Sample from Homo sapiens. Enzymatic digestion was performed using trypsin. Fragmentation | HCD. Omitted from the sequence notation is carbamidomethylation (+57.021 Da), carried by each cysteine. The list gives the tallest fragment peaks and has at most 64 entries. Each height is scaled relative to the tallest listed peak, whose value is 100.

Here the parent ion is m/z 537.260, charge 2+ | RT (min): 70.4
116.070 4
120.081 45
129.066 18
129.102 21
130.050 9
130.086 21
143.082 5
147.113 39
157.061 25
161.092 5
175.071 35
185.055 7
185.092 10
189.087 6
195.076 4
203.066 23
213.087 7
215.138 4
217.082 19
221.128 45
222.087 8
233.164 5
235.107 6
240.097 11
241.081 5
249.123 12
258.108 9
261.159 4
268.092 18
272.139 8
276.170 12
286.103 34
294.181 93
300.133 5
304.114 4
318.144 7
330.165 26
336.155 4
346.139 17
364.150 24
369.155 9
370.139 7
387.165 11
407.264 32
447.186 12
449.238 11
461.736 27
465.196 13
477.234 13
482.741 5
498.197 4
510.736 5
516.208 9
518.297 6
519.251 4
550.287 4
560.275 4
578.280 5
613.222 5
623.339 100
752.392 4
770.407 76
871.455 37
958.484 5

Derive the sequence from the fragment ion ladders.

The precursor at m/z 537.260 with charge 2+ has a neutral mass of 1072.505 Da.

y ladder from the C-terminus, baseline water + proton = 19.018:
y1 147.113: +128.095 = K
y2 294.181: +147.068 = F
y3 407.264: +113.083 = L/I
y5 623.339: +216.075 = a gap that could be D + T, or E + S
y6 770.407: +147.068 = F
y7 871.455: +101.048 = T
y8 958.484: +87.029 = S
Subtract the last y ion from the whole peptide (MH+): 115.03 = tentatively D

With a proton (1.007) as the starting point, the b ladder from the N-terminus reads:
b2 203.066: +202.059 = a gap that could be A + M, or D + S
b3 304.114: +101.048 = T

Combined: {115.03}STF{216.075}LFK. These steps give only the mass of each gap. Any L could be I.

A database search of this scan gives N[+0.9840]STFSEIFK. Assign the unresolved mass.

Gap 115.03 -> N[+0.9840] (115.027)
Gap 216.075 -> SE (216.075)
Whole peptide: calculated 1072.508 Da, measured 1072.505.

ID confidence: confident
Peak labels:
mz,ion
120.08,imm F
129.10,y1-H2O
130.09,y1-NH3
147.11,y1
161.09,int. ST-CO
175.07,a2
185.06,b2-H2O
189.09,int. ST
203.07,b2
217.08,int. SE
221.13,int. TF-CO
233.16,int. IF-CO
235.11,int. FS
249.12,int. TF
261.16,int. IF
276.17,y2-H2O
286.10,b3-H2O
294.18,y2
304.11,b3
318.14,int. STF-H2O
330.17,int. SEI
336.16,int. STF
346.14,int. FSE-H2O
364.15,int. FSE
407.26,y3
465.20,int. TFSE
477.23,int. FSEI
518.30,y4-H2O
623.34,y5
752.39,y6-H2O
770.41,y6
871.46,y7
958.48,y8